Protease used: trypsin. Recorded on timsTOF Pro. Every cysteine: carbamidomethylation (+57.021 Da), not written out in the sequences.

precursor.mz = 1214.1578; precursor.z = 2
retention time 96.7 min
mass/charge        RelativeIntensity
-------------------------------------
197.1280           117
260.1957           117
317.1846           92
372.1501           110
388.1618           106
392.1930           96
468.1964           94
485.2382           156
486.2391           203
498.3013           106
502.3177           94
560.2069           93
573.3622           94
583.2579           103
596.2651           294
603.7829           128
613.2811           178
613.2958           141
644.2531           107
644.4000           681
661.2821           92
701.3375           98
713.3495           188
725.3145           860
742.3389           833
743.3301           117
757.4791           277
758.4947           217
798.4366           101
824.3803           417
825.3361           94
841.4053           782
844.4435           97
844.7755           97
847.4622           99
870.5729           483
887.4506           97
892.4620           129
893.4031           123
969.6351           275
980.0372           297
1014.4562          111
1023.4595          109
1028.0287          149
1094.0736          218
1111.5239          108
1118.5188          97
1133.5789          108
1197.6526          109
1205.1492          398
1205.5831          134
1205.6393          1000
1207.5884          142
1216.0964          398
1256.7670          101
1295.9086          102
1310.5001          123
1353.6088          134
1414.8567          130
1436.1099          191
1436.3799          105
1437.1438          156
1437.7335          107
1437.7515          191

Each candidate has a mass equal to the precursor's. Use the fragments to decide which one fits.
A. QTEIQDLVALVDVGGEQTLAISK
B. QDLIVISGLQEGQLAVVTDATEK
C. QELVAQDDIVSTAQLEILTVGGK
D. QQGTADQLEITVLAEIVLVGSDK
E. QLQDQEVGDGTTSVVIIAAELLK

Chosen: E (QLQDQEVGDGTTSVVIIAAELLK).

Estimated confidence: 99%
Ions assigned: 260.1957 (y2); 502.3177 (y4); 573.3622 (y5); 644.4000 (y6); 757.4791 (y7); 870.5729 (y8); 969.6351 (y9); 1256.7670 (y12); 1414.8567 (y14); 485.2382 (b4); 613.2958 (b5); 742.3389 (b6); 841.4053 (b7); 596.2651 (b5-NH3); 725.3145 (b6-NH3); 824.3803 (b7-NH3); 1205.1492 (prec-H2O²⁺); 1205.6393 (prec-NH3²⁺); 372.1501 (int QDQ)